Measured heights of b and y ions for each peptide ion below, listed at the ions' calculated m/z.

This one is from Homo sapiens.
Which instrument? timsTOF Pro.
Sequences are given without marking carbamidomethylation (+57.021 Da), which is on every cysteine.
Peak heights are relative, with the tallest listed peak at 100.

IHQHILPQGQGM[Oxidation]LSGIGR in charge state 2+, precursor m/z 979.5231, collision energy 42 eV
1. 232.140(43) = y2
2. 251.150(100) = b2
3. 379.209(62) = b3
4. 489.278(37) = y5
5. 516.268(30) = b4
6. 602.362(63) = y6
7. 629.352(54) = b5
8. 742.436(70) = b6
9. 749.397(40) = y7
10. 806.419(51) = y8
11. 934.477(26) = y9
12. 967.547(23) = b8
13. 991.499(58) = y10
14. 1152.627(28) = b10
15. 1216.610(56) = y12
16. 1329.694(35) = y13

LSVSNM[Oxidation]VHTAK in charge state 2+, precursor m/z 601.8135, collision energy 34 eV
1. 319.198(77) = y3
2. 387.224(82) = b4
3. 456.257(29) = y4
4. 555.325(100) = y5
5. 702.360(43) = y6
6. 816.403(36) = y7
7. 884.429(25) = b8
8. 903.435(47) = y8
9. 985.477(24) = b9
10. 1002.504(12) = y9
11. 1089.536(76) = y10

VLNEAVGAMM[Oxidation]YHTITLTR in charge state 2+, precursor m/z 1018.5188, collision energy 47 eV
1. 327.203(71) = b3
2. 389.251(47) = y3
3. 456.245(60) = b4
4. 490.298(84) = y4
5. 527.282(66) = b5
6. 603.382(91) = y5
7. 626.351(49) = b6
8. 683.372(60) = b7
9. 704.430(100) = y6
10. 754.409(47) = b8
11. 841.489(54) = y7
12. 1004.552(11) = y8
13. 1032.485(32) = b10
14. 1151.588(51) = y9
15. 1282.628(52) = y10
16. 1353.665(27) = y11
17. 1410.687(11) = y12
18. 1509.755(85) = y13
19. 1546.739(40) = b14

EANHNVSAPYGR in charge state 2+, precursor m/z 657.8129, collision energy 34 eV
1. 395.204(51) = y3
2. 452.189(41) = b4
3. 492.257(96) = y4
4. 563.294(59) = y5
5. 650.326(98) = y6
6. 665.300(100) = b6
7. 749.394(58) = y7
8. 823.369(42) = b8
9. 863.437(42) = y8